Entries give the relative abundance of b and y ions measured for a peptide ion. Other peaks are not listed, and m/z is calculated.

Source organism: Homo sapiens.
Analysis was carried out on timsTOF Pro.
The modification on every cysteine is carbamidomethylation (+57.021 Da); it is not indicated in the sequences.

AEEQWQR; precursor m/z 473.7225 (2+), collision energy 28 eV
303.178[24.2%] (y2)
458.188[31.6%] (b4)
489.257[29.3%] (y3)
617.315[50.1%] (y4)
746.358[100.0%] (y5)
875.401[28.3%] (y6)

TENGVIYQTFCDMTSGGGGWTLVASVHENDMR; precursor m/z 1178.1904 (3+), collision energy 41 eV
306.159[30.7%] (y2)
402.162[34.6%] (b4)
501.230[32.7%] (b5)
614.314[24.4%] (b6)
664.272[41.5%] (y5)
686.338[61.0%] (y12++)
777.378[52.7%] (b7)
779.378[22.9%] (y13++)
801.331[32.2%] (y6)
807.888[100.0%] (y14++)
900.399[37.5%] (y7)
905.436[17.1%] (b8)
987.460[62.0%] (y19++)
1006.484[11.2%] (b9)
1153.552[22.4%] (b10)
1157.537[23.4%] (y10)
1190.509[37.1%] (y22++)
1314.567[47.3%] (y24++)
1371.669[26.8%] (y12)
1460.128[19.0%] (y26++)
1516.670[37.5%] (y27++)

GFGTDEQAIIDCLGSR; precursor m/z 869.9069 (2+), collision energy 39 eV
363.166[39.5%] (b4)
432.257[100.0%] (y4)
478.193[52.1%] (b5)
592.287[37.0%] (y5)
607.236[50.4%] (b6)
707.314[55.5%] (y6)
735.294[28.1%] (b7)
806.332[24.4%] (b8)
820.398[69.7%] (y7)
919.416[24.4%] (b9)
933.482[40.3%] (y8)
1004.519[40.3%] (y9)
1032.500[34.9%] (b10)
1132.578[13.4%] (y10)
1261.620[26.5%] (y11)
1376.647[24.8%] (y12)
1420.641[26.0%] (b13)

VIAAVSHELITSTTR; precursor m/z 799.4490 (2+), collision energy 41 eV
284.197[85.9%] (b3)
355.234[100.0%] (b4)
377.214[59.3%] (y3)
454.302[57.0%] (b5)
464.246[70.4%] (y4)
565.294[70.4%] (y5)
678.378[52.6%] (y6)
791.462[47.4%] (y7)
807.436[45.9%] (b8)
920.505[57.8%] (y8)
920.520[6.7%] (b9)
1057.564[47.4%] (y9)
1144.596[74.8%] (y10)
1243.664[60.0%] (y11)
1314.701[68.2%] (y12)
1385.738[45.2%] (y13)

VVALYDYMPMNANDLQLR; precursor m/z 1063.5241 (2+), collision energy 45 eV
383.265[56.7%] (b4)
416.262[50.7%] (y3)
529.346[41.0%] (y4)
546.329[82.8%] (b5)
661.356[69.4%] (b6)
824.419[58.2%] (b7)
955.459[41.8%] (b8)
1171.589[100.0%] (y10)
1302.629[44.0%] (y11)

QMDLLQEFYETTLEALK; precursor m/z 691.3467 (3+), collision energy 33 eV
460.277[54.5%] (y4)
488.217[22.8%] (b4)
573.361[5.3%] (y5)
601.301[41.3%] (b5)
775.456[32.3%] (y7)
858.403[30.7%] (b7)
904.499[100.0%] (y8)
1005.471[12.2%] (b8)
1067.562[14.3%] (y9)
1343.673[25.4%] (y11)

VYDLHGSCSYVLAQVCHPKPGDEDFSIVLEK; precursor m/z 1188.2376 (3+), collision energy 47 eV
389.239[79.5%] (y3)
488.308[35.3%] (y4)
628.309[47.5%] (b5)
685.330[100.0%] (b6)
995.451[46.7%] (b17++)
1251.610[7.4%] (y11)
1394.641[62.3%] (b12)
1439.691[46.7%] (y25++)
1650.787[40.2%] (y29++)

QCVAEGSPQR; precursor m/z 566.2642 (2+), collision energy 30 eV
289.096[100.0%] (b2)
388.165[74.8%] (b3)
400.230[32.8%] (y3)
459.202[98.3%] (b4)
544.284[89.9%] (y5)
673.326[84.0%] (y6)
744.363[75.6%] (y7)
843.432[41.2%] (y8)

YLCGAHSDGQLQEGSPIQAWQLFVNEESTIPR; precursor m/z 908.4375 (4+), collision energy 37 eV
272.172[58.8%] (y2)
486.303[100.0%] (y4)
545.225[57.4%] (b10++)
565.244[35.3%] (b5)
573.336[61.8%] (y5)
601.767[98.5%] (b11++)
665.796[40.4%] (b12++)
702.378[89.7%] (y6)
730.317[40.4%] (b13++)
758.828[76.5%] (b14++)
789.335[17.7%] (b7)
802.344[71.3%] (b15++)
831.421[59.6%] (y7)
850.870[43.4%] (b16++)
907.412[74.3%] (b17++)
909.463[73.5%] (y15++)
945.464[66.9%] (y8)
971.442[72.8%] (b18++)
1014.531[79.4%] (y17++)
1044.532[40.4%] (y9)
1089.442[30.2%] (b10)
1191.600[52.9%] (y10)
1202.526[36.0%] (b11)
1294.105[85.3%] (b23++)
1304.684[16.9%] (y11)

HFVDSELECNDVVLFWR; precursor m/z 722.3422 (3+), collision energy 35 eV
285.135[71.6%] (b2)
361.198[89.7%] (y2)
508.267[70.1%] (y3)
586.262[85.8%] (b5)
621.351[69.3%] (y4)
673.770[100.0%] (b11++)
715.305[52.0%] (b6)
720.419[22.0%] (y5)
819.488[31.5%] (y6)
828.389[53.6%] (b7)
829.380[74.8%] (b14++)
957.431[53.6%] (b8)
1048.557[89.7%] (y8)
1346.532[56.7%] (b11)
1445.600[57.5%] (b12)

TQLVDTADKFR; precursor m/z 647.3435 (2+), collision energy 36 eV
230.114[100.0%] (b2)
343.198[22.7%] (b3)
442.266[17.7%] (b4)
450.282[23.5%] (y3)
565.309[55.0%] (y4)
636.346[26.9%] (y5)
737.394[29.4%] (y6)
852.421[32.3%] (y7)
951.489[37.4%] (y8)
1064.573[37.0%] (y9)

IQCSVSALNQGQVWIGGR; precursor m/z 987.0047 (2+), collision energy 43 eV
242.150[73.5%] (b2)
289.162[97.8%] (y3)
402.181[21.5%] (b3)
402.246[20.3%] (y4)
489.213[27.7%] (b4)
588.281[27.1%] (b5)
588.325[100.0%] (y5)
675.313[41.4%] (b6)
687.394[78.8%] (y6)
746.350[22.1%] (b7)
815.452[36.1%] (y7)
859.434[12.8%] (b8)
872.474[51.4%] (y8)
973.477[25.5%] (b9)
1000.532[54.2%] (y9)
1101.536[23.4%] (b10)
1114.575[46.4%] (y10)
1158.557[12.8%] (b11)
1227.659[38.6%] (y11)
1286.616[24.3%] (b12)
1298.696[16.2%] (y12)
1385.684[20.6%] (b13)
1385.728[30.5%] (y13)
1571.764[31.5%] (b14)
1571.829[16.8%] (y15)
1684.848[15.9%] (b15)

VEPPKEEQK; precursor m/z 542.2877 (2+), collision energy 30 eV
275.171[49.2%] (y2)
404.214[67.2%] (y3)
533.257[60.2%] (y4)
661.352[77.3%] (y5)
680.361[53.9%] (b6)
758.404[100.0%] (y6)
855.457[93.8%] (y7)
984.500[53.9%] (y8)